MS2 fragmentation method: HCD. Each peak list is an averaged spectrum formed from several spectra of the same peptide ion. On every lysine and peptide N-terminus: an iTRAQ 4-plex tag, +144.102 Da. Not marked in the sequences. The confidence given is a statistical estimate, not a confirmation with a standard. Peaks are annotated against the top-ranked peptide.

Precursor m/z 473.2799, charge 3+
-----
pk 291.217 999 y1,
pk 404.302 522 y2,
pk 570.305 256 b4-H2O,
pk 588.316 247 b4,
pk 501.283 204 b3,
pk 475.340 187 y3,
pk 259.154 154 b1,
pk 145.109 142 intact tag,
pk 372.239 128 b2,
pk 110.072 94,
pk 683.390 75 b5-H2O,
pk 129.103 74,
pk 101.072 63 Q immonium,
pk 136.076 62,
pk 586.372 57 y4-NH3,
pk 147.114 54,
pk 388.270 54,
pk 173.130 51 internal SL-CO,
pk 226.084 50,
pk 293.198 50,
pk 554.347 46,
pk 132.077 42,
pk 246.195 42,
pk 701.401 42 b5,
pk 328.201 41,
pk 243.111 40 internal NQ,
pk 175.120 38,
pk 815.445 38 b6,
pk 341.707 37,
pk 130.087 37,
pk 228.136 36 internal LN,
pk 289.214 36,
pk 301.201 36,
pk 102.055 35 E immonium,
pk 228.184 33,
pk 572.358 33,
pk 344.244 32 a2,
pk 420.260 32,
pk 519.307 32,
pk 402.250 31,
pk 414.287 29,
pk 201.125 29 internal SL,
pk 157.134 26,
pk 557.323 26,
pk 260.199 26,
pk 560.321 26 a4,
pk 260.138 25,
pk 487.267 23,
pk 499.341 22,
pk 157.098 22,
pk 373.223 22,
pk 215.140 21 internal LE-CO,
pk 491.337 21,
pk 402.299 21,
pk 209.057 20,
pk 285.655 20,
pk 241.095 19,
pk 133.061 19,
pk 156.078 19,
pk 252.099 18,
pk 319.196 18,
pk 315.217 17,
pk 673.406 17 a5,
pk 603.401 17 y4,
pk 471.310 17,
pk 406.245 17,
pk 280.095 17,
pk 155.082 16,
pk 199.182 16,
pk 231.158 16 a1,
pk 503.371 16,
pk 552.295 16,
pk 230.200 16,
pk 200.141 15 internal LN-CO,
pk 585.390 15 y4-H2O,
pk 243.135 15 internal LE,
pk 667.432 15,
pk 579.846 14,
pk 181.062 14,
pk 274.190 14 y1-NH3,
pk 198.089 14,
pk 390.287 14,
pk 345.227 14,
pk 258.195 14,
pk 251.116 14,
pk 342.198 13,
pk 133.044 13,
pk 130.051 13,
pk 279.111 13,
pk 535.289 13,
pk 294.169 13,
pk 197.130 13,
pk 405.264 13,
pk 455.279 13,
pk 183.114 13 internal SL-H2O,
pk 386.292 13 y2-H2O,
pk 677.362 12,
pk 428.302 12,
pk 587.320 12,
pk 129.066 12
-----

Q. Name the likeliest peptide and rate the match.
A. NLESLNQAIK
ID confidence: 0.99

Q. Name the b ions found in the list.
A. b1, b2, b3, b4, b5 and b6.

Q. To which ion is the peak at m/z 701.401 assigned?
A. m/z 701.401 corresponds to b5, i.e. the first 5 residues (NLESL), charge 1+.